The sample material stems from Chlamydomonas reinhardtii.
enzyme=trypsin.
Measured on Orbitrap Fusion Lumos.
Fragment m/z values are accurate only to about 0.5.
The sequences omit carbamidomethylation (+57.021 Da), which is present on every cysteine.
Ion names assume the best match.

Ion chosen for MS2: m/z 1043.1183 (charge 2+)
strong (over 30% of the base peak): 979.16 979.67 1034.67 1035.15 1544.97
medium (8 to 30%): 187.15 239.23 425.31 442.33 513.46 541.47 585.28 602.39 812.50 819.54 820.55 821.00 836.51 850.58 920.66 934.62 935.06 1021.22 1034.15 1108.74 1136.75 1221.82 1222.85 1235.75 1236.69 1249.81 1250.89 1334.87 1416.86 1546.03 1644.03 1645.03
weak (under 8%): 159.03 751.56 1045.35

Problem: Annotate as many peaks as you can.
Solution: y5 602.39; y7 +PH 836.51; y12 1235.75; y13 +V 1334.87; y15 +PL 1544.97; y16 +V 1644.03; b2 +SV 187.15; b4 +VR 442.33; b5 +V 541.47; b7 +PL 751.56; b8 +V 850.58; b12 1136.75; b13 +I 1249.81; b18 2+ 934.62; y5-NH3 585.28; y7-NH3 819.54; b4-NH3 425.31; a2 159.03; a5 513.46; a12 1108.74; a13 1221.82; precursor-H2O 2+ 1034.15; y7-NH3 isotope 820.55; y12 isotope 1236.69; b13 isotope 1250.89; y15 isotope 1546.03; y16 isotope 1645.03

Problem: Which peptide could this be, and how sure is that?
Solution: SVVRVPLVGAGTIPHRVEAK (99%)

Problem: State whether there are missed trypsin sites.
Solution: Yes, 2; the enzyme did not cut after R4 and R16.